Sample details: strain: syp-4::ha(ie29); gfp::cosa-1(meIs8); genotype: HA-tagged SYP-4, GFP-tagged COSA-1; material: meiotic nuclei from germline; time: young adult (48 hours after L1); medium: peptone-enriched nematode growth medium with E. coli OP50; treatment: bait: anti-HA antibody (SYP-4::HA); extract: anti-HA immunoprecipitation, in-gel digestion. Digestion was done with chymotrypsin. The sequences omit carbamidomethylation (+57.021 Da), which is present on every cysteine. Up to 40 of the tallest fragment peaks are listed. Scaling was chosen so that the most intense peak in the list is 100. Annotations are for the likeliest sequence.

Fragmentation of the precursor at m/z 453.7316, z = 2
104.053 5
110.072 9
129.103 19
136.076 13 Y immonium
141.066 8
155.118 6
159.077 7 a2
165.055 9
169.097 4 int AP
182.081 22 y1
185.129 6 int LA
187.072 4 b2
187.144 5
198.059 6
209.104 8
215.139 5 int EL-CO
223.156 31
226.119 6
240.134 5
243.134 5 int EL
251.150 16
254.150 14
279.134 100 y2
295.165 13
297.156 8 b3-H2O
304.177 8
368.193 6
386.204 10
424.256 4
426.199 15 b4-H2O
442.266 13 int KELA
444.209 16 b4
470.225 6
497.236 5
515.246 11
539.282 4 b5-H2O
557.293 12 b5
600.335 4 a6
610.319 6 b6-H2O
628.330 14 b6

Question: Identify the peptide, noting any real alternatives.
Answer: ADKELAPY
Confidence: confident

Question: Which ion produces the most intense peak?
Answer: m/z 279.134 represents y2, namely the last 2 residues (PY), charge 1+.

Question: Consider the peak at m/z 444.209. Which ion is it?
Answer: That's b4 at m/z 444.209, in other words the first 4 residues (ADKE), charge 1+.

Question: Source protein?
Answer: Isovaleryl-CoA dehydrogenase, mitochondrial (ivd-1, G5EEH6), residues 54 to 61.

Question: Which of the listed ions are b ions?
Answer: b2, b4, b5 and b6.